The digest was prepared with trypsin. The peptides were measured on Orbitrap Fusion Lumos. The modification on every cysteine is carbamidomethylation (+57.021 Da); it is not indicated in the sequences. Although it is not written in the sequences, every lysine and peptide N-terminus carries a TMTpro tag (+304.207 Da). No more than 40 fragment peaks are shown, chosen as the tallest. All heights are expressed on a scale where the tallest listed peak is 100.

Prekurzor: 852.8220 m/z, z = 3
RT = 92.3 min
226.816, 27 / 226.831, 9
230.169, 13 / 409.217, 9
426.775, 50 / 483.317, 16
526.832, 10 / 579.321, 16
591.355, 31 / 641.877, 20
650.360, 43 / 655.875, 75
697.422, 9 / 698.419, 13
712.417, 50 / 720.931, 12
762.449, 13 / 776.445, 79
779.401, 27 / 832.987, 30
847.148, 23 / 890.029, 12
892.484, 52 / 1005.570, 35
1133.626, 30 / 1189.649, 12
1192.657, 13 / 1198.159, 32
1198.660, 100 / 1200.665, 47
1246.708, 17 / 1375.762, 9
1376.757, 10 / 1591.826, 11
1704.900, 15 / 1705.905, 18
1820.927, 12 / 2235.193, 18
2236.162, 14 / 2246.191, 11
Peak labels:
m/z 409.217: y3 +FSR
m/z 579.321: y5 +GL
m/z 650.360: y6 +A
m/z 779.401: y7 +E
m/z 892.484: y8 +L
m/z 1005.570: y9 +I
m/z 1133.626: y10 +Q
m/z 1246.708: y11 +L
m/z 1375.762: y12 +E
m/z 1591.826: y14 +SE
m/z 1704.900: y15 +L
m/z 426.775: b2 2+ +KD
m/z 483.317: b3 2+ +L
m/z 526.832: b4 2+ +S
m/z 591.355: b5 2+ +E
m/z 655.875: b6 2+ +E
m/z 712.417: b7 2+ +L
m/z 776.445: b8 2+ +Q
m/z 832.987: b9 2+ +I
m/z 847.148: parent-NH3 3+
m/z 1376.757: y12 iso1
m/z 1705.905: y15 iso1
Ranking:
#1 KDLSEELQILEAGLFSR (almost certain, 99%)
PTMs: only the fixed ones
Chemical formula: C102[13C]14H192N24[15N]4O35
Matched intensity: 63%
Cleavages seen: 12 of 16
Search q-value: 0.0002
Neutral mass: 2555.444 Da
Residues whose order the peaks leave open: K1-D2, G13-L14, F15-R17